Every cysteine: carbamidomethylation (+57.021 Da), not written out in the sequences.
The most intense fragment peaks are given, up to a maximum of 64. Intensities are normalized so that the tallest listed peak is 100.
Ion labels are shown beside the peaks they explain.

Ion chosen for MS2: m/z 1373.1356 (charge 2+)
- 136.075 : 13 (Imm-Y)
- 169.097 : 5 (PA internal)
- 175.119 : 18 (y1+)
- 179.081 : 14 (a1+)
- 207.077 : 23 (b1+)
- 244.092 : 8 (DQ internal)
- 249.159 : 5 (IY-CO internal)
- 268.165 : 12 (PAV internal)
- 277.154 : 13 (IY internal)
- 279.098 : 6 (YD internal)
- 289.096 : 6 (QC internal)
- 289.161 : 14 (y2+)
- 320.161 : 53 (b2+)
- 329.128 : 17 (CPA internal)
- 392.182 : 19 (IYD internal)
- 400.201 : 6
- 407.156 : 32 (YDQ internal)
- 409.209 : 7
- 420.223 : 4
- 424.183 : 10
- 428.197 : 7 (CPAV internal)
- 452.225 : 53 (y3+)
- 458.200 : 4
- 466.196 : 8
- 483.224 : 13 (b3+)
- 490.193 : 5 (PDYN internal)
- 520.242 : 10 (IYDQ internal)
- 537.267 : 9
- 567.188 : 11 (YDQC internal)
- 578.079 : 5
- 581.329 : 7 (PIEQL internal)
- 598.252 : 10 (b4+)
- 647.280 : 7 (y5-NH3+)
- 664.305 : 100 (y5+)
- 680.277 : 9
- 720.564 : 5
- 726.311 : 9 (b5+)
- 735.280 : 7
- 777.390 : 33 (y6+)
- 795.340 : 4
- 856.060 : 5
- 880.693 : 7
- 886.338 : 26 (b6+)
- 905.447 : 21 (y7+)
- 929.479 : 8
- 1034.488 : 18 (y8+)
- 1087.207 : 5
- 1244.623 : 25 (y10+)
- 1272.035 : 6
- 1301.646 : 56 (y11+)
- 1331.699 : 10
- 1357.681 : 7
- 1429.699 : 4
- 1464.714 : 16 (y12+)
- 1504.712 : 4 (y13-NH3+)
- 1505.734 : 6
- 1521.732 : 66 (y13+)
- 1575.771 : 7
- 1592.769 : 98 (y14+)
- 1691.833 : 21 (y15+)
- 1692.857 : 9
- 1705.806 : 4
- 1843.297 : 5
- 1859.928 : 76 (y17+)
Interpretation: (carb)-YIYDQCPAVAGYGPIEQLPDYNR
Match probability: 0.99
PTMs: carbamylation on the N-terminus
Elemental formula: C123H177N31O39S
Calculated mass: 2744.2541 Da
Mass error: +0.9 ppm
Backbone bonds with an ion: 19 of 22
Neutral mass: 2744.257 Da
Order not fixed by the main ion series: P7-A8, P14-I15, P19-D20

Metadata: The sample under study is from Homo sapiens. The sample: clinical group: histologically normal; time: adult; material: monocytes; extract: basic reversed-phase peptide fractionation; method: basic reversed-phase fractionation, LTQ Orbitrap Elite; fraction: 12. The proteins underwent trypsin digestion. Peptides were fragmented with HCD.